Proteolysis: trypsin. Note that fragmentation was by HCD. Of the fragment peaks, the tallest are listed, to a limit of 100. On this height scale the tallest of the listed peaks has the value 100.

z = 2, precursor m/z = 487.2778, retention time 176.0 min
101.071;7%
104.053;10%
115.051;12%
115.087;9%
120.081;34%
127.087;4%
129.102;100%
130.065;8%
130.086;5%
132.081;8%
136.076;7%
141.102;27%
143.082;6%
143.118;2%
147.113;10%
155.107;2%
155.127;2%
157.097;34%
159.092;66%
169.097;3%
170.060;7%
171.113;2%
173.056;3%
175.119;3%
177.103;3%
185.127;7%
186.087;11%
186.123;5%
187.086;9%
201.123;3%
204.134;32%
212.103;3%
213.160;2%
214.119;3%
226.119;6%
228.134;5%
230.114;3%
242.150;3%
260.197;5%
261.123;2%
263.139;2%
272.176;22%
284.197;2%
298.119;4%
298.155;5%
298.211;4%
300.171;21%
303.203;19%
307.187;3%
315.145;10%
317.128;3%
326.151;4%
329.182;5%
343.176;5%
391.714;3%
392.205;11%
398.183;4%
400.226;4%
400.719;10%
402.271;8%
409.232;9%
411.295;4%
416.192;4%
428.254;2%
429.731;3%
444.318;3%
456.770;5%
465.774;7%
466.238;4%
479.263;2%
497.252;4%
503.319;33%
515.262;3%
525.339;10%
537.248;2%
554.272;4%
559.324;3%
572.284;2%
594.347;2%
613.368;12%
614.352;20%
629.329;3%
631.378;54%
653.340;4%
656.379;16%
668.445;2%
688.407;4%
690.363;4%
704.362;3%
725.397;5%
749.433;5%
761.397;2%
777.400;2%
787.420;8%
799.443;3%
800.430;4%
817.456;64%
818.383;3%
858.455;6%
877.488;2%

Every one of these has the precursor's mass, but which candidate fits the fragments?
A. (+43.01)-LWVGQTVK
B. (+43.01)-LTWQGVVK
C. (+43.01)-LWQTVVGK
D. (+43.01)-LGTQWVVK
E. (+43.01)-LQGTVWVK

C

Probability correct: 99%
Ion assignments:
mz,ion
101.071,imm. Q
129.102,a1
130.086,y1-NH3
147.113,y1
157.097,b1
159.092,imm. W
186.123,y2-H2O
201.123,int TV
204.134,y2
212.103,int QT-H2O
230.114,int QT
303.203,y3
307.187,y6-H2O 2+
315.145,int WQ
329.182,int QTV
343.176,b2
398.183,int WQT-H2O
400.226,y7-H2O 2+
400.719,y7-NH3 2+
402.271,y4
409.232,y7 2+
416.192,int WQT
428.254,int QTVV
503.319,y5
515.262,int WQTV
554.272,b4-H2O
572.284,b4
613.368,y6-H2O
614.352,y6-NH3
631.378,y6
653.340,b5-H2O
799.443,y7-H2O
800.430,y7-NH3
817.456,y7